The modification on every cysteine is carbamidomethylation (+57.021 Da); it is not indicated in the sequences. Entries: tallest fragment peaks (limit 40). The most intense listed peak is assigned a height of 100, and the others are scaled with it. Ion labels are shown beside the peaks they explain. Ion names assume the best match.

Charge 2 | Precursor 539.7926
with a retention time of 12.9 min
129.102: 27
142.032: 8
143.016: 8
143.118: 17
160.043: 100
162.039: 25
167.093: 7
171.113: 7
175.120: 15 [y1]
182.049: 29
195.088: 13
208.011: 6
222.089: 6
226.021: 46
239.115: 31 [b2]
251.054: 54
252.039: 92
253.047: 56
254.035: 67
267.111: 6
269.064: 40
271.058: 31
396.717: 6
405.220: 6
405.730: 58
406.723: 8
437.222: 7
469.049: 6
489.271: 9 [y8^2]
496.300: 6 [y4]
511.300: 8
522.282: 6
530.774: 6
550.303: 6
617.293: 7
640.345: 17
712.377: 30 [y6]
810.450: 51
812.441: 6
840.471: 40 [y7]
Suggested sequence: THKSEIAHR
P(correct): 90%
Alternatives: none
PTMs: none
Elemental formula: C45H75N17O14
Share of listed intensity explained: 13%
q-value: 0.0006
Protein: Albumin (ALB, P02769)
Location: 26-34

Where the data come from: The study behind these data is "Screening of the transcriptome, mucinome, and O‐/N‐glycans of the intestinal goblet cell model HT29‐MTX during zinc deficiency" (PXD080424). Sample source (organism): Homo sapiens. Digestion was done with trypsin. Tandem mass spectra were obtained on Orbitrap Eclipse by means of HCD fragmentation.